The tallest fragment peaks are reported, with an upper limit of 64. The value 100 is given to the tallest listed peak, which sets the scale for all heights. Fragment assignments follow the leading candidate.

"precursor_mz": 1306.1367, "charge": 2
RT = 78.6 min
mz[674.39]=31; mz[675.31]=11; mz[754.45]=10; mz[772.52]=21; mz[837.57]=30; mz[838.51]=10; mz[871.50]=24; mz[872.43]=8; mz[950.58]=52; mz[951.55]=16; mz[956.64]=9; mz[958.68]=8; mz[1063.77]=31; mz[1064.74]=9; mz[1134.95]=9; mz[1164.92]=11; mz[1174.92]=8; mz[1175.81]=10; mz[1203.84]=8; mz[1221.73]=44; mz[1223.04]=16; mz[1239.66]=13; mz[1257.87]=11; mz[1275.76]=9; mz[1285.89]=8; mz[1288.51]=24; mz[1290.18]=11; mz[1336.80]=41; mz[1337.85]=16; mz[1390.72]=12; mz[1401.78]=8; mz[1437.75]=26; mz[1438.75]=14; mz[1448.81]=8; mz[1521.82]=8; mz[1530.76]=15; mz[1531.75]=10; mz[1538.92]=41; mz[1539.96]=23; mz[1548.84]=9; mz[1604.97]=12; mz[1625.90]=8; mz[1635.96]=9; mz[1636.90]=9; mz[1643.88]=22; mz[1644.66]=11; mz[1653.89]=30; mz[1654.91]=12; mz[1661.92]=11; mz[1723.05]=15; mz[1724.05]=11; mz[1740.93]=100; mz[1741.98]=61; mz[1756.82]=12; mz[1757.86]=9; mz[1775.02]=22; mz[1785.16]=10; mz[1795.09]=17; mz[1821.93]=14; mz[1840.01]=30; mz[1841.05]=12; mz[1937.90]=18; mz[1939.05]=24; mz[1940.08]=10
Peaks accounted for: 674.39 [y(6)]; 837.57 [y(7) +Y]; 950.58 [y(8) +L]; 1063.77 [y(9) +I]; 1221.73 [y(11) +GT]; 1336.80 [y(12) +D]; 1437.75 [y(13) +T]; 1538.92 [y(14) +T]; 1653.89 [y(15) +D]; 1740.93 [y(16) +S]; 1840.01 [y(17) +V]; 1939.05 [y(18) +V]; 772.52 [b(7)]; 871.50 [b(8) +V]; 958.68 [b(9) +S]; 1275.76 [b(12) +DTT]; 1390.72 [b(13) +D]; 1548.84 [b(15) +GT]; 1661.92 [b(16) +I]; 1775.02 [b(17) +L]; 1937.90 [b(18) +Y]; 1203.84 [y(11)-H2O]; 1521.82 [y(14)-NH3]; 754.45 [b(7)-H2O]; 1530.76 [b(15)-H2O]; 1643.88 [b(16)-H2O]; 675.31 [y(6) iso1]; 838.51 [y(7) iso1]; 872.43 [b(8) iso1]; 951.55 [y(8) iso1]; 1064.74 [y(9) iso1]; 1337.85 [y(12) iso1]; 1438.75 [y(13) iso1]; 1531.75 [b(15)-H2O iso1]; 1539.96 [y(14) iso1]; 1654.91 [y(15) iso1]; 1741.98 [y(16) iso1]; 1841.05 [y(17) iso1]; 1940.08 [y(18) iso1]
Candidate peptides:
* ESDIVEVVSDTTDGTILYAEMPVK	99%
Mods: none; Calculated mass: 2610.2622 Da; Mass error: -1.3 ppm; Matched intensity: 76%; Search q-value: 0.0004; Source protein: Elongation factor P (efp, A0A928BRM3); Protein positions: 106-129; Precursor neutral mass: 2610.259 Da; Order not shown by the fragments: E1-E6, G14-T15, A19-K24

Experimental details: The protease used was trypsin. Fragmentation | CID. MS2 resolution: low (0.5 m/z tolerance).